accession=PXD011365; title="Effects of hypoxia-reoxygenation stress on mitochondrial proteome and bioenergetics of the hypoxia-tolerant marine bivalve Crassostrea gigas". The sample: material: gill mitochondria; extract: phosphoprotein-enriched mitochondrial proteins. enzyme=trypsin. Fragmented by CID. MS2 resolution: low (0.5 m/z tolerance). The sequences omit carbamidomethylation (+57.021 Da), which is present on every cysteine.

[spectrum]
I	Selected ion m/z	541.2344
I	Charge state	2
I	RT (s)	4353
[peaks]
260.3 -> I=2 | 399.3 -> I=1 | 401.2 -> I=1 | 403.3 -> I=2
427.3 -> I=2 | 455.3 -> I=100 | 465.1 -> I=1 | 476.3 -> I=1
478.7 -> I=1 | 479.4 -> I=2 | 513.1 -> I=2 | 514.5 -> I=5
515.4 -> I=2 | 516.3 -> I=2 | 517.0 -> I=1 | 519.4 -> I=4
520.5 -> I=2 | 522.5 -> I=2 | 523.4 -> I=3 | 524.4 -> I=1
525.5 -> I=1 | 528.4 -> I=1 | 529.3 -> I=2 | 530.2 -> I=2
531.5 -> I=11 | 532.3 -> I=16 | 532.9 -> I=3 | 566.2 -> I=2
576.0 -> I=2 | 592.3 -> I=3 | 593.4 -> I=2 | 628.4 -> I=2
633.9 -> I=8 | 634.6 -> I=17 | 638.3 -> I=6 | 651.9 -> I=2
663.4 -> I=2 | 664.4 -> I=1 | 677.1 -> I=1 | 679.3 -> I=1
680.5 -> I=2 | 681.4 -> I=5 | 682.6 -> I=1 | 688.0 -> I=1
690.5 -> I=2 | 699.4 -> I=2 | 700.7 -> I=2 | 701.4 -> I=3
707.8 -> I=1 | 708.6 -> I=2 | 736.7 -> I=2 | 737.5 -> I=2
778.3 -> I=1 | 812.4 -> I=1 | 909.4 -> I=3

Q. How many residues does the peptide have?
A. Length: 9 residues.

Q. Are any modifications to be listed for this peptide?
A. No modification to report.

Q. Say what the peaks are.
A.
455.3,y7(2+)
516.3,b5
532.3,parent-H2O(2+)
566.2,y4
681.4,y5
909.4,y7

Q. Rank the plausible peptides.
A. GDPMDYVER
Confidence: secure
Not ruled out: none close

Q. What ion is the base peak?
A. m/z 455.3 is y7(2+): the last 7 residues (PMDYVER), charge 2+.